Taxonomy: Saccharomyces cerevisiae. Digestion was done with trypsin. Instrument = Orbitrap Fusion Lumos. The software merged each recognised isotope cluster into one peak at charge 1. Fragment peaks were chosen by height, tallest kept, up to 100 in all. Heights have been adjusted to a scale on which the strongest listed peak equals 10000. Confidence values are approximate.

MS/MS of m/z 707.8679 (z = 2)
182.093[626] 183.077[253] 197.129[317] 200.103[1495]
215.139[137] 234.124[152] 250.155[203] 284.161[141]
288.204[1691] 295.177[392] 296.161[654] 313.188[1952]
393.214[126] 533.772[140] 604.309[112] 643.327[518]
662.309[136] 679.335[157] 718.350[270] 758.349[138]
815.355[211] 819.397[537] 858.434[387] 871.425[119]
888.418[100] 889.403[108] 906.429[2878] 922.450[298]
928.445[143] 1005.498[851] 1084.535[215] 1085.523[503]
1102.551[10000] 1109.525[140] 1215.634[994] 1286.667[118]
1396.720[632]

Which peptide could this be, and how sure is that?
1) QALPVSTNNSDLR [99%]

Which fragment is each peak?
182.093 b(2)-H2O | 183.077 b(2)-NH3 | 197.129 int PV | 200.103 b(2) | 284.161 int PVS | 288.204 y(2) | 295.177 b(3)-H2O | 296.161 b(3)-NH3 | 313.188 b(3) | 393.214 b(4)-NH3 | 604.309 y(5) | 718.350 y(6) | 819.397 y(7) | 888.418 y(8)-H2O | 889.403 y(8)-NH3 | 906.429 y(8) | 1005.498 y(9) | 1084.535 y(10)-H2O | 1085.523 y(10)-NH3 | 1102.551 y(10) | 1109.525 b(11)-H2O | 1215.634 y(11) | 1286.667 y(12)

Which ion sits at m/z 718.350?
m/z 718.350 is y(6): the last 6 residues (NNSDLR), charge 1+.

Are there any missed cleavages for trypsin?
No missed sites.

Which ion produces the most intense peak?
Peak at m/z 1102.551, assigned y(10): the last 10 residues (PVSTNNSDLR), charge 1+.